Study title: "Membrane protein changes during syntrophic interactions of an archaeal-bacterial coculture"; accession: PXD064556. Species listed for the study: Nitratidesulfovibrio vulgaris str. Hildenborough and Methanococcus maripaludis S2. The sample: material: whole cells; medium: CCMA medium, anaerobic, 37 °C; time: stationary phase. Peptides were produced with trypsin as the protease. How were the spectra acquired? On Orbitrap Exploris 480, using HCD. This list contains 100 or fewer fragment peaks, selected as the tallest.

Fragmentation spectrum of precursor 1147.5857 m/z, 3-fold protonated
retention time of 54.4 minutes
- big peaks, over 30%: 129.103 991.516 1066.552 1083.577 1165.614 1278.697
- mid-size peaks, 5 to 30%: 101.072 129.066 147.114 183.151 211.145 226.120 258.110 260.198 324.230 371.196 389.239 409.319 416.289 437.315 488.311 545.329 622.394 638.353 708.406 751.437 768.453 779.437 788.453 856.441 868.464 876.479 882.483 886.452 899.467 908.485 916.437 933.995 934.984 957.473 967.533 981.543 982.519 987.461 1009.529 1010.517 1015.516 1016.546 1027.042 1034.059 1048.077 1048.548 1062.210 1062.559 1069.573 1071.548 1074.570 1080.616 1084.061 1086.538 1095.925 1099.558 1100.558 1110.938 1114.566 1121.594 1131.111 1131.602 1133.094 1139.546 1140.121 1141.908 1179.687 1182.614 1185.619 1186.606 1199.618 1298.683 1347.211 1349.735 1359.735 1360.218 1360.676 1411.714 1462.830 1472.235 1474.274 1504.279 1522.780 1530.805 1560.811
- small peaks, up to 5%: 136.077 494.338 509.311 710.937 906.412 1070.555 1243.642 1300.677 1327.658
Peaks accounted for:
- y1+, 147.114
- y3+, 389.239
- y4+, 488.311
- y7+, 788.453
- y10+, 1131.602
- y12+, 1359.735
- y13+, 1522.780
- y15++, 899.467
- b2+, 129.066
- b3+, 258.110
- b4+, 371.196
- b9+, 957.473
- b10+, 1070.555
- b12+, 1300.677
- y1-H2O+, 129.103
- y10-NH3+, 1114.566
- a2+, 101.072
- p-NH3+++, 1141.908
- imm. Y, 136.077
Best match: GAELKDNQTIMVIDDFKYDIDEVTAQVLEK
Conf.: very likely, 90%
Mods: none | Theoretical neutral mass: 3439.7069 Da | Protein: ATP/GTP-binding site motif A (P-loop):Molybdopterin-guanine dinucleotide biosynthesis protein (mobB, Q6LXB1) | Species: Methanococcus maripaludis